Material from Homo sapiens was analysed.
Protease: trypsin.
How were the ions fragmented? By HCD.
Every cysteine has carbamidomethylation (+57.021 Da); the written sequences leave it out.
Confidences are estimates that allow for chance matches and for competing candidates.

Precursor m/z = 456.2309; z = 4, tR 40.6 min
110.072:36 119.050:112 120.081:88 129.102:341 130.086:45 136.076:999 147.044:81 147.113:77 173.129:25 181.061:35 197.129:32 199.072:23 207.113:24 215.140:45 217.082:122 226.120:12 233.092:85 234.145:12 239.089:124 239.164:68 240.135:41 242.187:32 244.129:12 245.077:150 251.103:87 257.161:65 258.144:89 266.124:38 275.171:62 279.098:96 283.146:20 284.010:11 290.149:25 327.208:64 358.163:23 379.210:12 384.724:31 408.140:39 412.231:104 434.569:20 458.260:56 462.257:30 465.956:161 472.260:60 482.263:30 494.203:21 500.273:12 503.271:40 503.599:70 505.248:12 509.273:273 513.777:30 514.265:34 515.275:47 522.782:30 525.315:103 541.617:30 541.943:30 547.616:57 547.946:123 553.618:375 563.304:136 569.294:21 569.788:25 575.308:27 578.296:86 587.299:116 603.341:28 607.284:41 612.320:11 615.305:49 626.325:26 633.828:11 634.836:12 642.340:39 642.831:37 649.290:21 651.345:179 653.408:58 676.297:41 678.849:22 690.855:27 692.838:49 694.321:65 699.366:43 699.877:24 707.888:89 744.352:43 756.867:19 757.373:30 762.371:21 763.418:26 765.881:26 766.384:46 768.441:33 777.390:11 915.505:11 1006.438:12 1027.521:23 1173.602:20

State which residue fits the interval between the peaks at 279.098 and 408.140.
Gap: 129.042 | Match: glutamate (E) | Residue mass: 129.043

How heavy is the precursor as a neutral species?
1820.894 Da, obtained as 4 × (m/z − 1.00728).

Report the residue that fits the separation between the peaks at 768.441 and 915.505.
Here the gap is 147.064, a match for phenylalanine (F) with its residue mass of 147.068.

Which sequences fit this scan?
YDEIKEEFDKLHQK
Chance of being right: 0.99
Alternative assignments: none close

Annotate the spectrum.
110.072 is imm. H; 120.081 is imm. F; 129.102 is y1-H2O; 130.086 is y1-NH3; 136.076 is imm. Y; 147.113 is y1; 217.082 is int. DE-CO; 242.187 is int. IK; 244.129 is int. DK; 245.077 is int. DE; 251.103 is a2; 257.161 is y2-H2O; 258.144 is y2-NH3; 266.124 is int. HQ; 275.171 is y2; 279.098 is b2; 327.208 is y5++; 358.163 is int. DEI; 379.210 is int. LHQ; 384.724 is y6++; 408.140 is b3; 412.231 is y3; 434.569 is y10+++; 458.260 is y7++; 472.260 is y11+++; 500.273 is int. EIKE; 513.777 is y8-H2O++; 514.265 is y8-NH3++; 515.275 is y12+++; 522.782 is y8++; 525.315 is y4; 553.618 is y13+++; 578.296 is y9-H2O++; 587.299 is y9++; 642.340 is y10-H2O++; 642.831 is y10-NH3++; 651.345 is y10++; 653.408 is y5; 699.366 is y11-NH3++; 707.888 is y11++; 768.441 is y6; 915.505 is y7; 1027.521 is y8-NH3; 1173.602 is y9